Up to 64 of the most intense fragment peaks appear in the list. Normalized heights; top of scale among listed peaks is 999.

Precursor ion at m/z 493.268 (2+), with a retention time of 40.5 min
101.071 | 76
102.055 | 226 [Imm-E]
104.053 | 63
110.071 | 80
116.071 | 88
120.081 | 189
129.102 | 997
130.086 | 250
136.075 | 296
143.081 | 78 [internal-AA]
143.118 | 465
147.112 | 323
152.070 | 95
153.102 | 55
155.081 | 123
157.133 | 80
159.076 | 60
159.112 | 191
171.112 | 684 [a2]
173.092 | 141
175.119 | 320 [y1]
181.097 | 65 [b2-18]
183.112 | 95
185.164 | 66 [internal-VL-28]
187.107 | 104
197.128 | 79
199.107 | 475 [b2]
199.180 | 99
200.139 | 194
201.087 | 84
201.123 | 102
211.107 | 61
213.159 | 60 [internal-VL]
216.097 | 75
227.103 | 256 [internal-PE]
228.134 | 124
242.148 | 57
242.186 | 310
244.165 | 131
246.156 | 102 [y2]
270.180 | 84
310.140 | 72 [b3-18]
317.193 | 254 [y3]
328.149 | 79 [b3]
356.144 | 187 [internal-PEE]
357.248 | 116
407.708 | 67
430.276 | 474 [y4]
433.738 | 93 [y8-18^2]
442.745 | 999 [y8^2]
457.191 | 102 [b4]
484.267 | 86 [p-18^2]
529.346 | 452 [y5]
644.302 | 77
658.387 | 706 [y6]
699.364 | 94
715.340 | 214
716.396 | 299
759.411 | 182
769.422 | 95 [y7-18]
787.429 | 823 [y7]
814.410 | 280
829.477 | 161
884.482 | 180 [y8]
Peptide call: TPEEVLAAR
Confidence: 0.99
Not ruled out: none
Calculated monoisotopic mass: 984.5240 Da | Bond coverage: 8 of 8 | Order taken from the database: none

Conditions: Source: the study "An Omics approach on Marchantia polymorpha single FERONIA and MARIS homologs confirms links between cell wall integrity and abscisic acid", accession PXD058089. Origin (species): Marchantia polymorpha. Experimental condition: run type: fraction series; material: thallus with rhizoids; pooled conditions: Tak-1, Tak-2, Mpfer-1, Mpmri-1; extract: strong cation exchange fractionation; fraction: SCX fraction 5. Cleavage enzyme: trypsin. Note that the data were acquired on Q Exactive Plus with HCD fragmentation.